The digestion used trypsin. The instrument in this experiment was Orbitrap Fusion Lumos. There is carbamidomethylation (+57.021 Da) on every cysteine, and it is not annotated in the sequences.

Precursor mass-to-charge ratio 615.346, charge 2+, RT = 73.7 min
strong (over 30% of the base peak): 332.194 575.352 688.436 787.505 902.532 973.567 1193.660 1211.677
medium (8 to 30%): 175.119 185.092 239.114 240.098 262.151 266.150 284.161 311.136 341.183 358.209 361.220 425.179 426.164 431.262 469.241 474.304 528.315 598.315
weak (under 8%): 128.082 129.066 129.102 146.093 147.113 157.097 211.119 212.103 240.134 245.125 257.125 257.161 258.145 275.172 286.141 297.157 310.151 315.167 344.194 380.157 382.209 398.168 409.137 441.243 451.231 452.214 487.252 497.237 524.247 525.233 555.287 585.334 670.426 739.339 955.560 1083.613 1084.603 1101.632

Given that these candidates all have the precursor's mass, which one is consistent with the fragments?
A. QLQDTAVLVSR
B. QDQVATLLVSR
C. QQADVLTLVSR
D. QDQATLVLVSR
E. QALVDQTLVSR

Candidate C. Count of matched b and y ions: 5 for A, 6 for B, 11 for C, 6 for D and 6 for E.

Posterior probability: 99%
Peak annotations: 973.567 [y9] | 688.436 [y6] | 575.352 [y5] | 787.505 [y7] | 902.532 [y8] | 240.098 [b2-NH3] | 426.164 [b4-NH3] | 474.304 [y4] | 239.114 [b2-H2O] | 311.136 [b3-NH3] | 175.119 [y1] | 425.179 [b4-H2O] | 361.220 [y3] | 262.151 [y2] | 525.233 [b5-NH3] | 1101.632 [y10] | 1084.603 [y10-NH3] | 1083.613 [y10-H2O] | 257.125 [b2] | 310.151 [b3-H2O] | 955.560 [y9-H2O] | 245.125 [y2-NH3] | 670.426 [y6-H2O] | 524.247 [b5-H2O] | 344.194 [y3-NH3] | 286.141 [internal-ADV]